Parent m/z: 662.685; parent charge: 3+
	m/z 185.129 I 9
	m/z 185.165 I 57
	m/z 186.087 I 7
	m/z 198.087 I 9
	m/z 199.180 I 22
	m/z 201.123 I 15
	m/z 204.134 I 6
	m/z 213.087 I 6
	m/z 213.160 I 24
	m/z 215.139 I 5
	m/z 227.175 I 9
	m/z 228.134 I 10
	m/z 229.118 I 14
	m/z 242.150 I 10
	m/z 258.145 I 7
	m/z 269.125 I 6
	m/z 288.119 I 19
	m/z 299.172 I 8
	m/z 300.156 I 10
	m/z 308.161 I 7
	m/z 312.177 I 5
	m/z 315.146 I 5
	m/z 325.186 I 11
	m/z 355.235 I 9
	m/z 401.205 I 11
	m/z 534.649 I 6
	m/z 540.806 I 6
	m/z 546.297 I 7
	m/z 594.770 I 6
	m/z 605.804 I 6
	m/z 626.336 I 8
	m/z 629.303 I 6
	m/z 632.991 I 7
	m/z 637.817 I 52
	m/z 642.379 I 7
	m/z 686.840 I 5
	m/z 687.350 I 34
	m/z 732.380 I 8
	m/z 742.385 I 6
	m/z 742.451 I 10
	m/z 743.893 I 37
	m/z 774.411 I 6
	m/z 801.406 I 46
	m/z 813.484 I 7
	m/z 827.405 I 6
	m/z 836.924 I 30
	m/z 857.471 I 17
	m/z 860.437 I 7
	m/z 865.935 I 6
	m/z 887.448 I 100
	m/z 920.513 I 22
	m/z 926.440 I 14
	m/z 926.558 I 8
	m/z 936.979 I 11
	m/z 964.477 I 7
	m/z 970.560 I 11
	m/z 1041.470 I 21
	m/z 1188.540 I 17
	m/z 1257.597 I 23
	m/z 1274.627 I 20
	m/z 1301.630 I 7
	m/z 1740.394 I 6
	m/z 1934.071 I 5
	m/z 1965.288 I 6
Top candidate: LVTADIVPTENSGNPFRR
Assignment confidence: 90%
Mods: none | Monoisotopic mass: 1985.0330 Da | Bonds covered: 7 of 17 | Protein: Methyltransferase, putative (CT0383, Q8KFE4) | Order not shown by the fragments: P8-R18
Peak annotations: a2 (185.165) | VT internal (201.123) | b2 (213.160) | DI internal (229.118) | GNP internal (269.125) | TAD internal (288.119) | ADI internal (300.156) | TADI internal (401.205) | y11-NH3^2+ (629.303) | y11^2+ (637.817) | y12^2+ (687.350) | y13^2+ (743.893) | y14^2+ (801.406) | y15^2+ (836.924) | y16^2+ (887.448) | y17^2+ (936.979) | y11-NH3 (1257.597) | y11 (1274.627)
Probably mixed in: GASAVETALFDANDTVNHR (3+), giving y2 (312.177) | y5 (626.336) | y8 (926.440) | y9 (1041.470) | y10 (1188.540) | y11 (1301.630)

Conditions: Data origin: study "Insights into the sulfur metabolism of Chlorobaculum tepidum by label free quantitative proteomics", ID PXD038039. Sampled organism(s): Chlorobaculum tepidum TLS. Enzyme: trypsin. Acquired with HCD fragmentation.